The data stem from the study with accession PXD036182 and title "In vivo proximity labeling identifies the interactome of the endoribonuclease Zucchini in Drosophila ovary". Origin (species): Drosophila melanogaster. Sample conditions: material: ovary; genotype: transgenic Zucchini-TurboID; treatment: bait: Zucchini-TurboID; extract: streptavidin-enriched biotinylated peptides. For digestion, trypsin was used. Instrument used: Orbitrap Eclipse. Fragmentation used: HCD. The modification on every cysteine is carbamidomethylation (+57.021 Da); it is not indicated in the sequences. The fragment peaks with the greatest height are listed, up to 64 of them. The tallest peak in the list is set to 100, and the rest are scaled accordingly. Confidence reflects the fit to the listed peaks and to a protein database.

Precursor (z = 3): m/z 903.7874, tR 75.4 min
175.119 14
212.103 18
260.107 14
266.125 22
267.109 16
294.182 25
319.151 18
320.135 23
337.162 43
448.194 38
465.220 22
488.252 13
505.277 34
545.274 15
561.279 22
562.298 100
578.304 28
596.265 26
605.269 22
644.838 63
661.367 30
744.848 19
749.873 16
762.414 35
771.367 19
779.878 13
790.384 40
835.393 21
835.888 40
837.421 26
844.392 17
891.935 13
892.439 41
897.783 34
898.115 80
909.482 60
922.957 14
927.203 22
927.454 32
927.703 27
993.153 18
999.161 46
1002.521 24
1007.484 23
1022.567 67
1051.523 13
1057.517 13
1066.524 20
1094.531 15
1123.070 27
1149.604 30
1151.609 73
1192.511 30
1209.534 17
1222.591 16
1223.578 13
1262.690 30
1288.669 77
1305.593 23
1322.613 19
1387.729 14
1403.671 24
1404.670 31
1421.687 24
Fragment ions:
294.182 y2 +FK
505.277 y4 +PN
562.298 y5 +G
661.367 y6 +V
762.414 y7 +T
909.482 y8 +F
1022.567 y9 +I
1151.609 y10 +E
1288.669 y11 +H
644.838 y11++
1387.729 y12 +V
1066.524 y18++
1123.070 y19++ +I
837.421 y21+++ +HQ
337.162 b3 +QAH
465.220 b4 +Q
578.304 b5 +I
1209.534 b10
605.269 b10++
1322.613 b11 +L
1421.687 b12 +V
779.878 b13++ +H
844.392 b14++ +E
488.252 y4-NH3
545.274 y5-NH3
1057.517 y18-H2O++
319.151 b3-H2O
320.135 b3-NH3
448.194 b4-NH3
561.279 b5-NH3
1192.511 b10-NH3
596.265 b10-H2O++
1305.593 b11-NH3
1403.671 b12-H2O
1404.670 b12-NH3
771.367 b13-NH3++
835.393 b14-H2O++
835.888 b14-NH3++
891.935 b15-H2O++
1094.531 b19-NH3++
897.783 precursor-H2O+++
898.115 precursor-NH3+++
212.103 int PN
260.107 int CV
266.125 int HQ
267.109 int HE
Call: QAHQIQCVEDLVHEIFTVGPNFK
Estimated confidence: confident, 99%
Error: +0.8 ppm | Share of listed intensity explained: 76% | Backbone bonds with an ion: 15 of 22 | Species: Drosophila melanogaster | Observed mass: 2708.340 Da